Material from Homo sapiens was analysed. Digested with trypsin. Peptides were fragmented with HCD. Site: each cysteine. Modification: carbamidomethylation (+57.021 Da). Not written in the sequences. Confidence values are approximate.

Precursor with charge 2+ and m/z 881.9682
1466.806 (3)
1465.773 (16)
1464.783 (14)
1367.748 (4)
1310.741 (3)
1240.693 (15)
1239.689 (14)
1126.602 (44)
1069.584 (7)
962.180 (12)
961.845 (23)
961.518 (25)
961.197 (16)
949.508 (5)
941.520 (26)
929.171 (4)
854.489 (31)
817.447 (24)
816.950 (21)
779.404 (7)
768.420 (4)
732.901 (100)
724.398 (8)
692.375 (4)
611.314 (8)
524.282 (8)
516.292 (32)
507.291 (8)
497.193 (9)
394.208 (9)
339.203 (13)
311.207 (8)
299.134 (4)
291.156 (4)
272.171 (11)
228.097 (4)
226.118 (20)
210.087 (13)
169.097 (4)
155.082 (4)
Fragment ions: y2 +PR (272.171) | y4 +PF (516.292) | y7 +PLQ (854.489) | y8 +S (941.520) | y9 +Q (1069.584) | y10 +G (1126.602) | y11 +L (1239.689) | y12 +A (1310.741) | y13 +G (1367.748) | y14 +P (1464.783) | y14^2 (732.901) | y15^2 +A (768.420) | y16^2 +P (816.950) | b2 +[+43.0058]-SP (228.097) | b3 +A (299.134) | y14-17^2 (724.398) | b2-18 (210.087) | int(PG) (155.082) | int(PA) (169.097) | int(QP) (226.118) | int(PLQ) (339.203) | int(PAPGA) (394.208) | int(PAPGAL) (507.291) | int(PGALGQ) (524.282) | y16^2 M+1 (817.447) | y11 M+1 (1240.693)
Putative IDs:
1. [+43.0058]-SPAPGALGQSPLQPFPR - confident, 99%
Modified residues: carbamylation on the N-terminus | Elemental formula: C79H123N23O23 | Calculated mass: 1761.9162 Da | Matched intensity: 75% | Bond coverage: 12 of 16 | Organism: Homo sapiens